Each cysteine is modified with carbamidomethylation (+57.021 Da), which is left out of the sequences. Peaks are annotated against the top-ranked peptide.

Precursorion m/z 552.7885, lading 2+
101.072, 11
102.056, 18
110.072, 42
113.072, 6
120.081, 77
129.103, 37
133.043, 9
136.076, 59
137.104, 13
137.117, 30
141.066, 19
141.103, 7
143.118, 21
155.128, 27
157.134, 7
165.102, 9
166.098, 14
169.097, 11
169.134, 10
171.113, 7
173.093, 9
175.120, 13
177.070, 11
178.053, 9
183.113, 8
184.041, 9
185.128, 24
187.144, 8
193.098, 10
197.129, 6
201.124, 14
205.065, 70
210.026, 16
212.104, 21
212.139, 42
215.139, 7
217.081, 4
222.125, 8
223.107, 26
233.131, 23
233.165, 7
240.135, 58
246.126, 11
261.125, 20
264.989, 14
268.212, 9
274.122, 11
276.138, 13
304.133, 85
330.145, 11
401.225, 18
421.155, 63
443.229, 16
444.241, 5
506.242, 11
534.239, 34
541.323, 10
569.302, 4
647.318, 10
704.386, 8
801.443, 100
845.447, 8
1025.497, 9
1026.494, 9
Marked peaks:
133.04 immonium C(cam)
136.08 immonium Y
137.12 y1-H2O
141.07 b2-CH4SO
155.13 y1
177.07 a2
205.07 b2
240.14 b3-CH4SO
268.21 y2
276.14 a3
304.13 b3
401.23 y6(2+)
421.16 internal PYC
534.24 internal PYCI
541.32 y4
704.39 y5
801.44 y6
First choice: M[Oxidation]GVPYCIIK[Label:13C(6)15N(2)] (0.99)
Formula: C43[13C]6H81N9[15N]2O13S2 | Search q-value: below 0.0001

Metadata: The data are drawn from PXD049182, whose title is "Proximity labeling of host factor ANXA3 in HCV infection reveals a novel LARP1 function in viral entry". The study looks for host proteins near annexin A3 (ANXA3) in hepatitis C virus-infected hepatoma cells, using BioID2 proximity labeling with SILAC quantification. ANXA3-BioID2 or BioID2-only cells, HCV-infected or uninfected, were biotin-labeled. Sample details: organism: Homo sapiens; hepatitis C virus; strain: Huh7.5; material: cell lysate streptavidin pull-down; extract: biotinylated proteins, streptavidin enrichment, in-gel trypsin digest. Enzyme used for proteolysis: trypsin. How were the spectra acquired? On Q Exactive, using HCD.